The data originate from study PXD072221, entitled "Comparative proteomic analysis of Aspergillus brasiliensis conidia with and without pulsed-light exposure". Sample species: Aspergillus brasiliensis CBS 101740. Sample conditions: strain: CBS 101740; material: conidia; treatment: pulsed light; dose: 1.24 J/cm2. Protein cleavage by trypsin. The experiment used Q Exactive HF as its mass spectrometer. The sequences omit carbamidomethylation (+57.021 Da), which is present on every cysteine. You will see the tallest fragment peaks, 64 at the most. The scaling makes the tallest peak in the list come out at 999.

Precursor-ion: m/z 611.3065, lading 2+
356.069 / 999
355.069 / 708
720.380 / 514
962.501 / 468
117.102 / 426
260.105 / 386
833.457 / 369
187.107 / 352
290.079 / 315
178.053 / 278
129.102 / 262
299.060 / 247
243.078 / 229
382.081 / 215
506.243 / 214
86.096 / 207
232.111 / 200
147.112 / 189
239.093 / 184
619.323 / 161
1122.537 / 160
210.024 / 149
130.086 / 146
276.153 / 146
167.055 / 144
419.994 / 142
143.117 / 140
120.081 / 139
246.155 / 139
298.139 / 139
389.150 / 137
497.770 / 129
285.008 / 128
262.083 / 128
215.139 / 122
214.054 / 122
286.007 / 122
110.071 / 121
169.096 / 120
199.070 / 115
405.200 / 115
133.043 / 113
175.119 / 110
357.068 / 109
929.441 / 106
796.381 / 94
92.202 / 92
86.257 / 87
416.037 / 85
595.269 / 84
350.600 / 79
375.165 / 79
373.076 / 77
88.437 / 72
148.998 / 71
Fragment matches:
ion	m/z
y1 +K	147.112
y2 +E	276.153
y3 +E	405.200
y4 +T	506.243
y5 +L	619.323
y6 +T	720.380
y7 +I	833.457
y8 +E	962.501
y9 +C	1122.537
b2 +VC	260.105
b3 +E	389.150
y1-18	129.102
y1-17	130.086
a2	232.111
immonium L/I	86.096
immonium C(cam)	133.043
Likeliest peptide: VCEITLTEEK
Estimated confidence: almost certain, 99%
Modifications: only the fixed ones | Chemical formula: C51H88N12O20S | Calculated monoisotopic mass: 1220.5959 Da | Precursor mass error: +2.1 ppm | Intensity explained: 34% | Backbone bonds with an ion: 9 of 9 | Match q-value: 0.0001 | Source protein: Phosphotransferase (ASPBRDRAFT_37727, A0A1L9UUM8) | Position in protein: 94-103 | Species: Aspergillus brasiliensis | Residues the ladder does not order: none